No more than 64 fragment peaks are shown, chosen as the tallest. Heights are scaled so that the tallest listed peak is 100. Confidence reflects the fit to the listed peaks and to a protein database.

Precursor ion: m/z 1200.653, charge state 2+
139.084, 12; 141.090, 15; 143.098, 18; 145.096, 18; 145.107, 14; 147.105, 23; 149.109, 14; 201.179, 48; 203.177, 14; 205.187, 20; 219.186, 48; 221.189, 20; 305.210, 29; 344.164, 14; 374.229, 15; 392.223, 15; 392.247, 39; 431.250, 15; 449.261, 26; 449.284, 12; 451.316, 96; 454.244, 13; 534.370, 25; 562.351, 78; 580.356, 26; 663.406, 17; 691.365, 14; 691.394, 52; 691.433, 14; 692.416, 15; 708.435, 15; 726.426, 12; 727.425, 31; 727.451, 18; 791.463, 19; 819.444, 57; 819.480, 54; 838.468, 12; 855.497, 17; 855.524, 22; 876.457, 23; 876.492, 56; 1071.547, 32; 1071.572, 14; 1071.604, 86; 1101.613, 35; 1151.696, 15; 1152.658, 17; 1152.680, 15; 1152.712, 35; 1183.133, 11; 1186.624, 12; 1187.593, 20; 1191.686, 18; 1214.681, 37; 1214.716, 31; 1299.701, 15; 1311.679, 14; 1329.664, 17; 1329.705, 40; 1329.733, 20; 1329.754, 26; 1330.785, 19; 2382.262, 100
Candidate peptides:
1) (itraq8)-SGIEQGPQIDSEQFEK(itraq8) (confidence 99%)
Chemical formula: C90[13C]14H166N26[15N]2O36
Calculated monoisotopic mass: 2399.2430 Da
Annotation:
y1: 451.316
b3: 562.351
b5: 819.444
b4: 691.394
b10: 1329.705
b1: 392.247
b9: 1214.681
y3: 727.425
b2: 449.261
y2: 580.356
b6: 876.457
y4: 855.497
b2-H2O: 431.250
y6: 1071.572
b10-H2O: 1311.679
y4-NH3: 838.468

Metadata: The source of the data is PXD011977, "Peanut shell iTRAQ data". This one is from Arachis hypogaea. Experimental condition: run type: fraction series; material: shell; extract: high-pH reversed-phase peptide fraction; itraq channels: mixed treatment conditions. Enzyme used for proteolysis: trypsin. The measurements were made on TripleTOF 5600.